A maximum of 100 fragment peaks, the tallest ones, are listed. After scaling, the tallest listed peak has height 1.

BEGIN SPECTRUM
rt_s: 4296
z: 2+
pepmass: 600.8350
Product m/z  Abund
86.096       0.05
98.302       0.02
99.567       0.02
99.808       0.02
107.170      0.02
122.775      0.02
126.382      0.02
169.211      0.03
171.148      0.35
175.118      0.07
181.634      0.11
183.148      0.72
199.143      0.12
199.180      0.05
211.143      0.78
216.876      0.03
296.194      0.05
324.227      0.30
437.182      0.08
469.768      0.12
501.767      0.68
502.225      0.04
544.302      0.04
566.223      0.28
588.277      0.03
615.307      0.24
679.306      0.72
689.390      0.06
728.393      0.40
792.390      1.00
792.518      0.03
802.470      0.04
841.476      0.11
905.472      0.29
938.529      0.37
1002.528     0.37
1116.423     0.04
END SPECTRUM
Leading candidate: VVPLIIEM(ox)DR
How sure: very strong, 99%
Molecular formula: C53H93N13O16S; Bonds covered: 7 of 9; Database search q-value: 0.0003; Source protein: Mitochondrial import receptor subunit TOM9-2 (TOM9-2, Q9FNC9); Location: 64-73; Taxon: Arabidopsis thaliana; Observed mass: 1199.655 Da
Matched peaks: 86.096 -> L/I immonium, 171.148 -> a2, 175.118 -> y1, 183.148 -> internal PL-CO, 199.143 -> b2, 211.143 -> internal PL, 296.194 -> b3, 324.227 -> internal PLI, 437.182 -> y3, 469.768 -> y8-CH4SO++, 501.767 -> y8++, 502.225 -> y4-CH4SO, 566.223 -> y4, 615.307 -> y5-CH4SO, 679.306 -> y5, 728.393 -> y6-CH4SO, 792.390 -> y6, 841.476 -> y7-CH4SO, 905.472 -> y7, 938.529 -> y8-CH4SO, 1002.528 -> y8

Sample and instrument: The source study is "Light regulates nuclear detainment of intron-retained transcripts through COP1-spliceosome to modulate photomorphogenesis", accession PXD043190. Organism: Arabidopsis thaliana. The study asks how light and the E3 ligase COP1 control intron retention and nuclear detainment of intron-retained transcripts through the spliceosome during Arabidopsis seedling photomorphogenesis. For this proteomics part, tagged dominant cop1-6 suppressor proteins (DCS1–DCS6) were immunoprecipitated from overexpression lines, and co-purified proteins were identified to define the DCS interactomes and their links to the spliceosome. Experimental condition: genotype: DCS2 overexpression (YFP tag); treatment: immunoprecipitation bait DCS2 (YFP tag). Digestion was done with trypsin. Fragmentation by HCD; spectra measured on Orbitrap Fusion.